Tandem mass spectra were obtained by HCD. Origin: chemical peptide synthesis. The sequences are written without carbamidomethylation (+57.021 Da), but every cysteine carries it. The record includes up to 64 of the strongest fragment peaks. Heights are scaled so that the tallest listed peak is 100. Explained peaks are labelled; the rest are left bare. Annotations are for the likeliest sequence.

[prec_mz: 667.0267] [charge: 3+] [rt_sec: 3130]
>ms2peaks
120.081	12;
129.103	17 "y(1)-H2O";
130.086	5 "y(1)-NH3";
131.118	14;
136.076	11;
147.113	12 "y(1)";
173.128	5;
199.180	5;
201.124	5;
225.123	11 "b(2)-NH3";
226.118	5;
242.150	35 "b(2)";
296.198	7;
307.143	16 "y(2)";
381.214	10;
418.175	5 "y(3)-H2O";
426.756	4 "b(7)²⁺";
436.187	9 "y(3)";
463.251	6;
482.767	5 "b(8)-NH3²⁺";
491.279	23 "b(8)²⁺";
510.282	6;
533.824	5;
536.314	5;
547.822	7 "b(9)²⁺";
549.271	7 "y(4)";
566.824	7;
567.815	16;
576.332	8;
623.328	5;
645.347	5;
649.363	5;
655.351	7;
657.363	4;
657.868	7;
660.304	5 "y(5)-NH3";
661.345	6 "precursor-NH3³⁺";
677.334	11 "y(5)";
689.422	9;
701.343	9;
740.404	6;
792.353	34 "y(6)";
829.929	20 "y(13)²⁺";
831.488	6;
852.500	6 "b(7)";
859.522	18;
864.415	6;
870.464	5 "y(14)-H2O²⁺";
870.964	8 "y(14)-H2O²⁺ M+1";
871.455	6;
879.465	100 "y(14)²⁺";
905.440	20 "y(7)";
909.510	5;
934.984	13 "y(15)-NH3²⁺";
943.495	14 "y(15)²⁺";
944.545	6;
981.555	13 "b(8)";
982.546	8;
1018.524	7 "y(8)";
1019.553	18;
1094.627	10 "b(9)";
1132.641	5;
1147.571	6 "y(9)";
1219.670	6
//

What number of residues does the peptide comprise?
It has 16 residues.

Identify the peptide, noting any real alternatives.
LQVNRLQELIDQLECK (prob. 0.99)

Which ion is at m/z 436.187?
m/z 436.187, ion y(3), the last 3 residues (ECK), charge 1+.